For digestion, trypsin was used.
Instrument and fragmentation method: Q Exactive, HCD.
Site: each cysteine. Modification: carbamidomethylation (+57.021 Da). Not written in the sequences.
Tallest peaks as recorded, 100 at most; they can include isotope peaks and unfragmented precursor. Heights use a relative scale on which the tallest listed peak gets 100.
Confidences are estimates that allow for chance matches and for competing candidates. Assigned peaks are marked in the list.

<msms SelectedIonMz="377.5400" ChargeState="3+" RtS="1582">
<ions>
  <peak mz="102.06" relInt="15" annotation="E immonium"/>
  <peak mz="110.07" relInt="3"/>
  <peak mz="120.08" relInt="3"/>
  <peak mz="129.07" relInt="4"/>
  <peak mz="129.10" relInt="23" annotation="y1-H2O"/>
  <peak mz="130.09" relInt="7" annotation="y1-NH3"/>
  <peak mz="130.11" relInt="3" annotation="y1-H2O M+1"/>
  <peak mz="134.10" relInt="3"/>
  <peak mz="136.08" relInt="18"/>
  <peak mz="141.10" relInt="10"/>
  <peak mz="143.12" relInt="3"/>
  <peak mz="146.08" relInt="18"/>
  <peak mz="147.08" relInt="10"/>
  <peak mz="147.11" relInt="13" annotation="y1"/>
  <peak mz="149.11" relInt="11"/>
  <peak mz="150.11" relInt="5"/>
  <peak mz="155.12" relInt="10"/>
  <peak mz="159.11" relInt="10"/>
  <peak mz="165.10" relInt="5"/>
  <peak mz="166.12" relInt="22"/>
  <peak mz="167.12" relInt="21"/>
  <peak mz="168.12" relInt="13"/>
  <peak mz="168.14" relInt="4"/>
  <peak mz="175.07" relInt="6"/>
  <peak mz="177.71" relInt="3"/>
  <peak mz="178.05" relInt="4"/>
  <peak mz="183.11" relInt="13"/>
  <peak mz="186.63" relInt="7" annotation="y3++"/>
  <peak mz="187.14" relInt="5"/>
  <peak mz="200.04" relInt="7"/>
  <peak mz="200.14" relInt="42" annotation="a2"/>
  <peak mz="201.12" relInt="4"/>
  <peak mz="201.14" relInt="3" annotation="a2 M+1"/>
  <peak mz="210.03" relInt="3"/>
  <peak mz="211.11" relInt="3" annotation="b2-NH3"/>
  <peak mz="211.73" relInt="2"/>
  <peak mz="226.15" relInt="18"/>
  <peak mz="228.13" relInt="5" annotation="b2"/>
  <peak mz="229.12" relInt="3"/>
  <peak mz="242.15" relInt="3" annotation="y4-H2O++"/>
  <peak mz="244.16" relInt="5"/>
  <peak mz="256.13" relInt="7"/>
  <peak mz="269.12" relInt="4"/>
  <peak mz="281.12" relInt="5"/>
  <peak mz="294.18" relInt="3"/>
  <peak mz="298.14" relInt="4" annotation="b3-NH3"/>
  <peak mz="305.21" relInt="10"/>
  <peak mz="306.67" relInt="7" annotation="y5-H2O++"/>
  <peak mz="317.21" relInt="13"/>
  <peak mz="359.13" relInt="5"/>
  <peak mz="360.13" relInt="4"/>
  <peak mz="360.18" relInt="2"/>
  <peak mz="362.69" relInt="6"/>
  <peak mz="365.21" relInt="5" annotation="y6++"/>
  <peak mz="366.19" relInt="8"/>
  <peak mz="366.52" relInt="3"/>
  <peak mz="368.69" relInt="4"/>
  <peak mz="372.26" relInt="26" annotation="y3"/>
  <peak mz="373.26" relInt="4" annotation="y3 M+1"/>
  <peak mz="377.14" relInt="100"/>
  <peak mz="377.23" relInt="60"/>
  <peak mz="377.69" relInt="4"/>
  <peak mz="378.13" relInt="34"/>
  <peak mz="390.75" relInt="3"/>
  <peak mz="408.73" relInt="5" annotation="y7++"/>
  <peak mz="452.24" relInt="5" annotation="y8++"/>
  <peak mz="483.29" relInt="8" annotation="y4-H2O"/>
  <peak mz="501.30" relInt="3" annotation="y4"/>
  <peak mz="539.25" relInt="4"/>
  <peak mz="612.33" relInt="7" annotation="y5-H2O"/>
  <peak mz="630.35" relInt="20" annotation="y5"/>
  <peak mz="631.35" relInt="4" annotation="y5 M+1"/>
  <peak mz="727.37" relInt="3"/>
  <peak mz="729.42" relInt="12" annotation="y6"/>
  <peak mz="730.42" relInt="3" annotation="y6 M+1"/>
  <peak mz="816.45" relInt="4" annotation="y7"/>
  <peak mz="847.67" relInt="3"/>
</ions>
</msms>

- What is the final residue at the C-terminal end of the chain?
  K (lysine).

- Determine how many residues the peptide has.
  It contains 10 residues.

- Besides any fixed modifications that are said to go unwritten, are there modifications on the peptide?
  Negative.

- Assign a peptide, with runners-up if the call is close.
  NISSVEEPKK, confident

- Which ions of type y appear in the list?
  y1, y3, y4, y5, y6, y7 and y8.